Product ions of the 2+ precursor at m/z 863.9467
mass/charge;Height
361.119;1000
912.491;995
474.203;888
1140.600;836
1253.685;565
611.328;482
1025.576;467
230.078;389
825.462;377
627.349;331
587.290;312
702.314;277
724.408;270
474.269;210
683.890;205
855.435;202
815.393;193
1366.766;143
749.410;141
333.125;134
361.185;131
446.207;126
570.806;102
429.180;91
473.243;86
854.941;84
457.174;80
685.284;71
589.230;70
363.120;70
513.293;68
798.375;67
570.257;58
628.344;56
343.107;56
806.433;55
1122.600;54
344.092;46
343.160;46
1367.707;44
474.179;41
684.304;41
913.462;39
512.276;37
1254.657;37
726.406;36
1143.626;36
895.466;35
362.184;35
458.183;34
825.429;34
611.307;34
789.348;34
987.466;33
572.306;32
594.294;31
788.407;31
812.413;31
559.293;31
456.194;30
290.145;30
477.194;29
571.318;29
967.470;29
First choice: DNMIIDISTLHLADR
Chance of being right: 99%
Formula: C73H123N21O25S; Monoisotopic mass: 1725.8720 Da; Precursor mass error: +4.0 ppm; Intensity explained: 91%; Order not shown by the fragments: D14-R15
Peak labels:
- 230.08: b2
- 290.15: y2
- 333.13: a3
- 343.11: b3-18
- 344.09: b3-17
- 361.12: b3
- 361.19: y3
- 446.21: a4
- 456.19: b4-18
- 457.17: b4-17
- 473.24: int. MIID
- 474.20: b4
- 474.27: y4
- 513.29: y9^2
- 559.29: a5
- 570.26: b5-17
- 570.81: y10^2
- 587.29: b5
- 594.29: y5-17
- 611.33: y5
- 627.35: y11^2
- 683.89: y12^2
- 684.30: b6-18
- 685.28: b6-17
- 702.31: b6
- 724.41: y6
- 749.41: y13^2
- 798.38: b7-17
- 806.43: y14^2
- 815.39: b7
- 825.46: y7
- 854.94: precursor-18^2
- 855.44: precursor-17^2
- 895.47: y8-17
- 912.49: y8
- 1025.58: y9
- 1122.60: y10-18
- 1140.60: y10
- 1253.69: y11
- 1366.77: y12

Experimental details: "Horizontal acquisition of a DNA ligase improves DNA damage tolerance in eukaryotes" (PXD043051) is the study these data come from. The biological material was derived from Adineta vaga. Recorded for this sample: material: whole animal soluble protein extract. Proteins were cut into peptides with trypsin. Analysis was carried out on timsTOF Pro.